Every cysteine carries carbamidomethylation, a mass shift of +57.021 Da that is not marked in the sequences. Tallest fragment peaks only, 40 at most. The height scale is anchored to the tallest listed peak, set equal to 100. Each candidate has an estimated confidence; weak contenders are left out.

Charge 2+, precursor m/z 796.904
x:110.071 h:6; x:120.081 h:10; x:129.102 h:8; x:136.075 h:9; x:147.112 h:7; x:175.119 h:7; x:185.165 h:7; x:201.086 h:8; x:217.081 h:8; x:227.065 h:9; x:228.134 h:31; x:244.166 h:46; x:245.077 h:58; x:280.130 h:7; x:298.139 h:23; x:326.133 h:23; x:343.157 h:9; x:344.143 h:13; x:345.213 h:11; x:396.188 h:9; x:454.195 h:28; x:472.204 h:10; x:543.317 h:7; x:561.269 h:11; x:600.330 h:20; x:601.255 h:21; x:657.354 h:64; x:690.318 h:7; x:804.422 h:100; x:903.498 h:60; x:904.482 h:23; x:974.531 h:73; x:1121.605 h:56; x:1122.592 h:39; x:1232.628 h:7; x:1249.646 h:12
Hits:
1) EDVQFAVFGGPTTPK [99%]
Modified residues: none
Matched intensity: 82%
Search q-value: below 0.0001
Fragment annotation:
* 120.081 = imm(F)
* 129.102 = y1-H2O
* 147.112 = y1
* 217.081 = a2
* 227.065 = b2-H2O
* 228.134 = int(VQ)
* 244.166 = y2
* 245.077 = b2
* 326.133 = b3-H2O
* 344.143 = b3
* 345.213 = y3
* 454.195 = b4-H2O
* 472.204 = b4
* 543.317 = y5
* 600.330 = y6
* 601.255 = b5-H2O
* 657.354 = y7
* 690.318 = b6
* 804.422 = y8
* 903.498 = y9
* 974.531 = y10
* 1121.605 = y11
* 1232.628 = y12-NH3
* 1249.646 = y12

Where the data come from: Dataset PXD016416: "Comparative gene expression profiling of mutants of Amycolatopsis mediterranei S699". Source species: Amycolatopsis mediterranei S699. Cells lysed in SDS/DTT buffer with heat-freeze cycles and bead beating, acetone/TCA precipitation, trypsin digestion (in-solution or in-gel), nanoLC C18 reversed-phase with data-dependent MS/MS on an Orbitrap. The sample: material: cells. Digest: trypsin. The mass spectrometer used for acquisition was Q Exactive.